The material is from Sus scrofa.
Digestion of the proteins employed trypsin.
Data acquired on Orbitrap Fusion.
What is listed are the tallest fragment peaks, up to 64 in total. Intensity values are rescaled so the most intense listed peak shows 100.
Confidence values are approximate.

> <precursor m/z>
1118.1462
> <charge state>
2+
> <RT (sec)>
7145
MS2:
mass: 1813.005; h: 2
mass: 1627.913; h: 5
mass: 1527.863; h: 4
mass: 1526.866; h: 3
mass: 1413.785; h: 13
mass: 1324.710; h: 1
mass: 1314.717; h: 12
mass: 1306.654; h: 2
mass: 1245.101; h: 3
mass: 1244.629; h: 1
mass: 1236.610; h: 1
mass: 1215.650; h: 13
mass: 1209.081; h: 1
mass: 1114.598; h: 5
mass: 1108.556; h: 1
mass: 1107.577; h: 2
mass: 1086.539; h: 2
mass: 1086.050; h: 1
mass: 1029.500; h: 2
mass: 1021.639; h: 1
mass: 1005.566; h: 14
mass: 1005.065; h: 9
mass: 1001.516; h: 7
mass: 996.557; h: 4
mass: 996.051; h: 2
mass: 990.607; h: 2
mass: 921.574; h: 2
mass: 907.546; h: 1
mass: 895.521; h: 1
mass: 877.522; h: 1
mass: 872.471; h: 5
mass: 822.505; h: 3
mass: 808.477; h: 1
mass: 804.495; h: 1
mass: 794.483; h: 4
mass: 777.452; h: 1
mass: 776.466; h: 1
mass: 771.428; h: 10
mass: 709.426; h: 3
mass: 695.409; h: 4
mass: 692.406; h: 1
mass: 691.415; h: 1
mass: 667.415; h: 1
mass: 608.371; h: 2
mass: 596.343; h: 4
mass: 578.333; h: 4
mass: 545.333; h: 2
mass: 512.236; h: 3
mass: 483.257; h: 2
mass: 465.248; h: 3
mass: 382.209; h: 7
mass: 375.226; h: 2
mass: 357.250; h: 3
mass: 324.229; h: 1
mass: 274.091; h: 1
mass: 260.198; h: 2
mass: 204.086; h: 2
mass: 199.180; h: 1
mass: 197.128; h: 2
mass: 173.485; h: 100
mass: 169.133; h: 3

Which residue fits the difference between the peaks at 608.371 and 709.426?
The distance between the peaks is 101.055, which fits the residue mass of threonine (T), 101.048.

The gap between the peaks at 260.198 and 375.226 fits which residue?
For a gap of 115.028, the match is aspartate (D), with residue mass 115.027.

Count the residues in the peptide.
It contains 21 residues.

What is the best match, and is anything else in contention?
LLPVGQTIVVTIETPEGIDIK
Confidence in the match: 99%

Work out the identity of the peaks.
199.180	a2
260.198	y2
324.229	b3
375.226	y3
382.209	internal PVGQ
483.257	internal PVGQT
512.236	internal PEGID
545.333	y5
596.343	internal PVGQTI
608.371	b6
691.415	b7-H2O
692.406	b7-NH3
709.426	b7
771.428	y7
804.495	b8-H2O
822.505	b8
872.471	y8
921.574	b9
996.051	y19-H2O 2+
996.557	y19-NH3 2+
1001.516	y9
1005.065	y19 2+
1005.566	y19 2+ isotope
1114.598	y10
1215.650	y11
1314.717	y12
1413.785	y13
1526.866	y14
1527.863	y14 isotope
1627.913	y15
1813.005	y17